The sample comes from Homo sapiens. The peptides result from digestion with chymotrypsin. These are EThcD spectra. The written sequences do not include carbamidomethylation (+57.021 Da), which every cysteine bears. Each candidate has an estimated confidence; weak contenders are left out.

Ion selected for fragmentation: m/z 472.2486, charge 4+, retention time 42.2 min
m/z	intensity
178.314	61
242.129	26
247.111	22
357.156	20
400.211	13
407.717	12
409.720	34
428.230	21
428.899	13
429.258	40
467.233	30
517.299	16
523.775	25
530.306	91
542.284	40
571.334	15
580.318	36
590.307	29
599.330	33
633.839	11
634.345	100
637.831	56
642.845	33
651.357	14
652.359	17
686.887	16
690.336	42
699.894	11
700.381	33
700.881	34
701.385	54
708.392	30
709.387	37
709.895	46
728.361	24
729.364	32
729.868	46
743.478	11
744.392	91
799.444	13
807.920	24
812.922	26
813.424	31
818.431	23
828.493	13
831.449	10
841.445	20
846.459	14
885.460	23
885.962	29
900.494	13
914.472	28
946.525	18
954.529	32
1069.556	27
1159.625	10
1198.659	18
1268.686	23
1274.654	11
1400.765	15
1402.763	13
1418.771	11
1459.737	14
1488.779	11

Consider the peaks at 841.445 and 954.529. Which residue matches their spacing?
The step is 113.084; leucine or isoleucine (L/I) has residue mass 113.084 and matches it.

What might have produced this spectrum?
TGPRTCKDLLDRGHFL
Conf.: secure, 99%

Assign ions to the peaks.
400.211 (z3); 409.720 (c7++); 429.258 (c4); 467.233 (c8++); 523.775 (c9++); 530.306 (c5); 542.284 (c14+++); 580.318 (c10++); 590.307 (z15+++); 599.330 (z10++); 637.831 (c11++); 690.336 (c6); 728.361 (z6); 729.364 (y12-NH3++); 729.868 (z12++); 807.920 (z13++); 812.922 (c14++); 813.424 (c14++ 13C); 818.431 (c7); 841.445 (z7); 954.529 (z8); 1069.556 (z9); 1159.625 (c10); 1198.659 (z10+H); 1274.654 (c11); 1459.737 (z12+H)

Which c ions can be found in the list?
c4, c5, c6, c7, c8, c9, c10, c11 and c14.

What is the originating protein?
Ficolin-2 (FCN2, Q15485), residues 100 to 115.